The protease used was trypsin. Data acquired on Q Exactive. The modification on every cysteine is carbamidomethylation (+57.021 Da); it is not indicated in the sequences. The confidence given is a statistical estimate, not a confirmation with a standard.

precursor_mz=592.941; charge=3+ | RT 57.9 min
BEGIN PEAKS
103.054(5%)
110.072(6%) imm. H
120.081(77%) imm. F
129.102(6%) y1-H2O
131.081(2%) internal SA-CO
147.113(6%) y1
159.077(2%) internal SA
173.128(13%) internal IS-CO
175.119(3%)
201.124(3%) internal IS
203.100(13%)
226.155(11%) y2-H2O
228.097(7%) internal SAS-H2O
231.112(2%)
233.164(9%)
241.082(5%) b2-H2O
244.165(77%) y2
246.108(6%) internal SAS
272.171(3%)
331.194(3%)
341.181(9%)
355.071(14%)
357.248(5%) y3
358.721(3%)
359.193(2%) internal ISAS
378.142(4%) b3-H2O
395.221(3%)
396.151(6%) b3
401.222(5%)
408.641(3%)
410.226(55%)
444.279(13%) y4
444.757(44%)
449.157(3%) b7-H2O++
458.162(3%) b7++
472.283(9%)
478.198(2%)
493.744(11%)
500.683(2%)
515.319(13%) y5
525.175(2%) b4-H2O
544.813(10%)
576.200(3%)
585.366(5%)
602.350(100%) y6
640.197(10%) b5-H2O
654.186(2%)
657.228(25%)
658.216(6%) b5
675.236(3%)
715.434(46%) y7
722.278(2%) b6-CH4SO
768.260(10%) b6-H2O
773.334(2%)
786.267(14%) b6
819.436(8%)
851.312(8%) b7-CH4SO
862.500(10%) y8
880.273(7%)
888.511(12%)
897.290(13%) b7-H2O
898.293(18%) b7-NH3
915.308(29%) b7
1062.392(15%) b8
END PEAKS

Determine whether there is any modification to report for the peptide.
Yes, it carries oxidation on M4.

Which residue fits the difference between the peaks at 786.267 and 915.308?
With a residue mass of 129.043, glutamate (E) matches the gap of 129.041.

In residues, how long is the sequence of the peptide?
Length: 15 residues.

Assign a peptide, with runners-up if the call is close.
EEHM[Oxidation]DQEFISASLPK (prob. 99%)

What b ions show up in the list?
b3, b5, b6, b7 and b8.